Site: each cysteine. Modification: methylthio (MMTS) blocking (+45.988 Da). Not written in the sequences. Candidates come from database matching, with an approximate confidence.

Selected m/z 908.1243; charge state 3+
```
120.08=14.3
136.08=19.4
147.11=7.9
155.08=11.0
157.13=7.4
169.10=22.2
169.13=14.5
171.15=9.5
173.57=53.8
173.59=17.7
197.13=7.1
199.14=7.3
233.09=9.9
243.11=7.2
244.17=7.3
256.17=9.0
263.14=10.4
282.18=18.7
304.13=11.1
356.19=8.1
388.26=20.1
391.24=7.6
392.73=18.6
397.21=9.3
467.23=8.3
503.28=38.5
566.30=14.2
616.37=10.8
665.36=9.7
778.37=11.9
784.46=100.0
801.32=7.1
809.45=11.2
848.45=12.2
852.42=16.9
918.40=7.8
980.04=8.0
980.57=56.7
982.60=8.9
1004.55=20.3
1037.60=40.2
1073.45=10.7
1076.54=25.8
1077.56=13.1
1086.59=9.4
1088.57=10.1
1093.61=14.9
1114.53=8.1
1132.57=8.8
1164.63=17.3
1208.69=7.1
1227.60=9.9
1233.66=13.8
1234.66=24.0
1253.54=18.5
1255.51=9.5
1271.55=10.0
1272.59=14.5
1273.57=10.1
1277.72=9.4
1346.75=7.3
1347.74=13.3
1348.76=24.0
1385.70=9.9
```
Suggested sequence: VVGYFVSGCDPTIMGIGPVPAIN(deam)GALK, 0.99
Calculated mass: 2721.3580 Da | Precursor mass error: -2.5 ppm | Explained intensity: 50% | Bond coverage: 13 of 26 | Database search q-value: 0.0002 | Taxon: Mus musculus | Observed mass: 2721.351 Da
Explained peaks: 120.08: imm F, 136.08: imm Y, 147.11: y1, 155.08: internal GP, 169.10: internal PA, 169.13: internal PV-CO, 171.15: a2, 197.13: internal PV, 199.14: b2, 256.17: b3, 282.18: internal PAI, 388.26: y4, 392.73: y8^2+, 397.21: internal PAIN(deam), 467.23: internal VGYF, 503.28: y5, 566.30: b5, 616.37: y6, 665.36: b6, 784.46: y8, 980.57: y10, 1037.60: y11, 1073.45: b10, 1253.54: b12-H2O, 1271.55: b12

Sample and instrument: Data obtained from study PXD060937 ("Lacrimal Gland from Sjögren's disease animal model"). In terms of species, the sample is from Mus musculus. Recorded for this sample: material: lacrimal gland; strain: BALB/c; health: healthy control; time: 38 weeks of age; extract: urea lysate, S-Trap tryptic digest. Protein digestion was performed with trypsin. Instrument used: Orbitrap Fusion ETD. Fragmentation used: HCD.